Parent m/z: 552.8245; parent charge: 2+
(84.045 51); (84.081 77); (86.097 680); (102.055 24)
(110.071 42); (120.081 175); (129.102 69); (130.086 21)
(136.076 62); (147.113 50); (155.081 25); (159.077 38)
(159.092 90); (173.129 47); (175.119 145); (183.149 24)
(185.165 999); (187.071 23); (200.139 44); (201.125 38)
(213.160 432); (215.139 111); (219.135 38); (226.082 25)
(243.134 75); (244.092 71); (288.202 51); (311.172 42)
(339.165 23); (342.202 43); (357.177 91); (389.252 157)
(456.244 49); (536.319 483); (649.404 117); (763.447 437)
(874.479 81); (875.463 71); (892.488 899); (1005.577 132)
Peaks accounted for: 84.045 -> E-H2O immonium | 86.097 -> L/I immonium | 102.055 -> E immonium | 120.081 -> F immonium | 175.119 -> y1 | 185.165 -> a2 | 213.160 -> b2 | 215.139 -> internal TL | 226.082 -> internal EN-H2O | 243.134 -> internal LE | 244.092 -> internal EN | 288.202 -> y2 | 339.165 -> internal LEN-H2O | 342.202 -> b3 | 357.177 -> internal LEN | 389.252 -> y3 | 456.244 -> b4 | 536.319 -> y4 | 649.404 -> y5 | 763.447 -> y6 | 874.479 -> y7-H2O | 875.463 -> y7-NH3 | 892.488 -> y7 | 1005.577 -> y8
Top candidate: VLENIFTLR
Confidence: secure, 99%
Formula: C51H85N13O14; Theoretical neutral mass: 1103.6339 Da; Intensity explained: 88%; Bond coverage: 8 of 8; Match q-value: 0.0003; Neutral mass: 1103.634 Da; Order not shown by the fragments: none

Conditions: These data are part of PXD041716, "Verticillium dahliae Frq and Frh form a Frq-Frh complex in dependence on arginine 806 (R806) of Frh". Sample origin: Verticillium dahliae JR2. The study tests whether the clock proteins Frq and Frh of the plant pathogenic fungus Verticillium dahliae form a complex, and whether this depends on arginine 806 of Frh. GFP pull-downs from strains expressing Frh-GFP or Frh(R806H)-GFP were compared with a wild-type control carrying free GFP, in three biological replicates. Sample conditions: strain: JR2; material: mycelium; medium: simulated xylem medium; time: 2 days; extract: GFP pull-down eluate. The protease here was trypsin. Acquired on Q Exactive HF. Peaks come from MaxQuant's processed lists, in which most multiply charged fragments are given as 1+.